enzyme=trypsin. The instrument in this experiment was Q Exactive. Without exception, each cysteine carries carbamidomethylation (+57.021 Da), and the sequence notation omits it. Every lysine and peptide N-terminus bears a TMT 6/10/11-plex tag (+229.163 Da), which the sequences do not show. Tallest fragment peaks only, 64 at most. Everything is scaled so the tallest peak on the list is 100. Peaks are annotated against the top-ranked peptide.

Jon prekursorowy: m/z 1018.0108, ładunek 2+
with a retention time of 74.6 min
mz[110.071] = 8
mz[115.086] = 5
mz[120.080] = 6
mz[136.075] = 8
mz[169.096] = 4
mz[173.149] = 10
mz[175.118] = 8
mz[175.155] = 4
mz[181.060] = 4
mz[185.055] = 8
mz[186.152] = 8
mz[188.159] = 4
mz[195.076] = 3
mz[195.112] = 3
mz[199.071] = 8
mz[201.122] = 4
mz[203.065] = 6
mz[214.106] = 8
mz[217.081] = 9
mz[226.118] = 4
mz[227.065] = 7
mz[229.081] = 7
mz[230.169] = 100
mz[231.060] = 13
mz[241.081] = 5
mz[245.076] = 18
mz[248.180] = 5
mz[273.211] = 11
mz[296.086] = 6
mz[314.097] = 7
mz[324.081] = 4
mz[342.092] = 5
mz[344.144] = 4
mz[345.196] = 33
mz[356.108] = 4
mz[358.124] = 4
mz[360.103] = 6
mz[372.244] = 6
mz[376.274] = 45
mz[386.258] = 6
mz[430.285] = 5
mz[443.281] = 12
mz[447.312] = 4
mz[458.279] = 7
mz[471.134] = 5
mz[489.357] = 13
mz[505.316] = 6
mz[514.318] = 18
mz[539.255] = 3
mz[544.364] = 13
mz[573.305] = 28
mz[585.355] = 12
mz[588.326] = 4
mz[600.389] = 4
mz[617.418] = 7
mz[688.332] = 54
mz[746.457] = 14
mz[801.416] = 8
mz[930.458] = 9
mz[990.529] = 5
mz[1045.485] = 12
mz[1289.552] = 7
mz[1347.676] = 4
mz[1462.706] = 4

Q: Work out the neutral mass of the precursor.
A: In daltons, 2034.007, from (m/z − 1.00728) × 2.

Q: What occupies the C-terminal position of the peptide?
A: K, lysine.

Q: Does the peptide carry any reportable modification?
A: Yes, it has deamidation on N9.

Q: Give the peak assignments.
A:
- y1 +K, 376.274
- y2 +L, 489.357
- y3 +Q, 617.418
- y4 +E, 746.457
- y6 +EN(deam), 990.529
- y9 +IED, 1347.676
- y10 +D, 1462.706
- b1 +D, 345.196
- b2 +L, 458.279
- b3 +D, 573.305
- b4 +D, 688.332
- b5 +I, 801.416
- b6 +E, 930.458
- b7 +D, 1045.485
- b9 +EN(deam), 1289.552
- y3-NH3, 600.389
- a2, 430.285
- internal DEN(deam)-H2O, 342.092
- internal LDD, 344.144
- internal DEN(deam), 360.103
- tag ion, 230.169

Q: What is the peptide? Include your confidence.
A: DLDDIEDEN(deam)EQLK
Posterior probability: 0.98

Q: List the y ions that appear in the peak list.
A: y1, y2, y3, y4, y6, y9 and y10.

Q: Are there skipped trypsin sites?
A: Missed sites: 0.

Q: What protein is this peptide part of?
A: PRKC apoptosis WT1 regulator protein (PAWR, Q96IZ0), residues 313 to 325.